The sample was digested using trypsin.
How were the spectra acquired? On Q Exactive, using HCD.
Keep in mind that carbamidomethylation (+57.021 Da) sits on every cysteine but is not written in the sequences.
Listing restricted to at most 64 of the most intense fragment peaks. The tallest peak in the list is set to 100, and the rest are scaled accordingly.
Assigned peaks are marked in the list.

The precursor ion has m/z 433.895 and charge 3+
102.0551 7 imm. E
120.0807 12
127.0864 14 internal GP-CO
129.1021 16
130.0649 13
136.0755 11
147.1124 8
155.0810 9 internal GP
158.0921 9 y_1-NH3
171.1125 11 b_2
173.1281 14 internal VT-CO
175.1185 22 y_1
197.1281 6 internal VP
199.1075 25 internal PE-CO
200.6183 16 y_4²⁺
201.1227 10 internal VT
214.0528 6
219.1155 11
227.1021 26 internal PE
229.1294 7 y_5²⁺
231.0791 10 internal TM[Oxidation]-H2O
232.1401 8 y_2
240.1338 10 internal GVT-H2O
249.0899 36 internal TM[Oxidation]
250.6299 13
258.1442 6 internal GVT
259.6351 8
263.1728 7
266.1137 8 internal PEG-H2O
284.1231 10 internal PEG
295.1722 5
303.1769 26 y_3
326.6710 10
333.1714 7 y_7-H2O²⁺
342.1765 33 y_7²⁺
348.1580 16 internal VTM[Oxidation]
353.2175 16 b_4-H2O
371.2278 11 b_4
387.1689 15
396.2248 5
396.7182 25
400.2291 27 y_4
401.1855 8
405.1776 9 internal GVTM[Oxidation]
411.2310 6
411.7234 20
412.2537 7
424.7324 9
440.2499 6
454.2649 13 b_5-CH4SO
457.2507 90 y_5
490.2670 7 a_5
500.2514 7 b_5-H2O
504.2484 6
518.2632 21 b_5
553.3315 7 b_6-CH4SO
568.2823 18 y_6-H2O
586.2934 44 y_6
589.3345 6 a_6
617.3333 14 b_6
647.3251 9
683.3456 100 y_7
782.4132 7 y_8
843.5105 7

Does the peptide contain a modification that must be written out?
Yes. Modification(s): oxidation on M5.

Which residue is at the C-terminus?
R, that is, arginine.

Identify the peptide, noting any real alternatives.
IGVTM[Oxidation]VPEGPAGR
Match probability: 0.99
Not ruled out: none

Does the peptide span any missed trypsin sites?
It has none.